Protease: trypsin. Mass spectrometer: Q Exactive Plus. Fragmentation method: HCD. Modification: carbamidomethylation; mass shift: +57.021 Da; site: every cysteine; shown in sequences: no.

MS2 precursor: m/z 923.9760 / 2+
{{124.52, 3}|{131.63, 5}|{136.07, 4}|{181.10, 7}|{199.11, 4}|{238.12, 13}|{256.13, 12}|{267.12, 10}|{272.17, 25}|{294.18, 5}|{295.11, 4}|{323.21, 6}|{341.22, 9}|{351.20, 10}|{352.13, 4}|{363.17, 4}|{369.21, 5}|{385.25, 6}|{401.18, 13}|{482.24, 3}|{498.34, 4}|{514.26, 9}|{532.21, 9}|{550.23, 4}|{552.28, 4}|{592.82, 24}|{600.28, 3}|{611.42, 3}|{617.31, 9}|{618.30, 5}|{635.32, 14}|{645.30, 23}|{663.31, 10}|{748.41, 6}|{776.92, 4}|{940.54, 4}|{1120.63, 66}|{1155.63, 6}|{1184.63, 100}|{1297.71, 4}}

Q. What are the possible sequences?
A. MYGPTIPM[+15.9949]AEEILIPR [very strong, 99%]

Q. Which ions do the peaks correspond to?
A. Imm-Y 136.07 | int(PT-H2O) 181.10 | int(PT) 199.11 | int(GPT-H2O) 238.12 | int(GPT) 256.13 | a2 267.12 | y2 272.17 | b2 295.11 | b3 352.13 | int(GPTI) 369.21 | y3 385.25 | y4 498.34 | b5 550.23 | y10(2+) 592.82 | y5 611.42 | a6 635.32 | b6-H2O 645.30 | b6 663.31 | y13(2+) 748.41 | y14(2+) 776.92 | y8 940.54 | y10-CH4SO 1120.63 | y10 1184.63 | y11 1297.71